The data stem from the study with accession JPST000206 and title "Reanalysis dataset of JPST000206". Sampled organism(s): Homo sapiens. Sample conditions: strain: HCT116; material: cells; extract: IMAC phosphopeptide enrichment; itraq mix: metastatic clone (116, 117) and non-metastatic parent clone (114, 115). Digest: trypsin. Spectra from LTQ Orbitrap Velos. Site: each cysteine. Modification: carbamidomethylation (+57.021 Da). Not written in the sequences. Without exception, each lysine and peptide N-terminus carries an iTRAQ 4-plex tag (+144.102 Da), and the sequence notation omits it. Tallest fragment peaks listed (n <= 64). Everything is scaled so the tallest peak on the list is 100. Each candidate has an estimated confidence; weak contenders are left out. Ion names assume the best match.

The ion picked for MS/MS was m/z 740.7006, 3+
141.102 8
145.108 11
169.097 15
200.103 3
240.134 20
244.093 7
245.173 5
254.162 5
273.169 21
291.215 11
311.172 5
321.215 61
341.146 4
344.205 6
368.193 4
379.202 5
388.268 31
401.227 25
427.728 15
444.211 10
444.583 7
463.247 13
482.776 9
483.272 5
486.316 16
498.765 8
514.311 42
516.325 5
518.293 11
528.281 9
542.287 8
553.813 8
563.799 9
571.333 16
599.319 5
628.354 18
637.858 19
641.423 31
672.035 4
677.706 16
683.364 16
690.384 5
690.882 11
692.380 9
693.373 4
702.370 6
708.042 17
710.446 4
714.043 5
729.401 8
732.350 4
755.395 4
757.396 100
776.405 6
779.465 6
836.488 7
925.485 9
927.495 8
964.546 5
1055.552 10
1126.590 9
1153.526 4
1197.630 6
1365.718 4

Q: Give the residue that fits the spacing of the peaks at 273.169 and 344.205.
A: The gap equals 71.036 and corresponds to alanine (A), which has a residue mass of 71.037.

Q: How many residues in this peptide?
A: 20 residues in total.

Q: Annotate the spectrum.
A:
141.102  internal PA-CO
145.108  whole tag
169.097  internal PA
200.103  internal AAG
240.134  internal PAA
244.093  internal GGE
245.173  a1
254.162  internal PR
273.169  b1
291.215  y1
311.172  internal PAAA
321.215  y4++
341.146  internal GGEP
344.205  b2
368.193  internal PAAAG
388.268  y2
401.227  b3
486.316  a4
514.311  b4
528.281  y9-H3PO4++
563.799  y10-H3PO4++
571.333  b5
599.319  y11-H3PO4++
628.354  b6
641.423  y4
683.364  y13-H3PO4++
708.042  p-H3PO4+++
710.446  y5-H3PO4
729.401  a7
732.350  y13++
757.396  b7
925.485  b9
927.495  y7-H3PO4
1055.552  y9-H3PO4
1126.590  y10-H3PO4
1153.526  y9
1197.630  y11-H3PO4
1365.718  y13-H3PO4

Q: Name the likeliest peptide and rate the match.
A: QAGIGGEPAAAGAGCS(+79.97)PRPK (confidence 0.99)

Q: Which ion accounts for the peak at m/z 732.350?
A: The annotation at m/z 732.350 is y13++, which stands for the last 13 residues (PAAAGAGCSPRPK), charge 2+.

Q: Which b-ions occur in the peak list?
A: b1, b2, b3, b4, b5, b6, b7 and b9.

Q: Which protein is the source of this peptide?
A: Male-specific lethal 1 homolog (MSL1, Q68DK7), residues 111 to 130.

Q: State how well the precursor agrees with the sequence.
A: A theoretical m/z of 740.6993 puts the error at +1.7 ppm.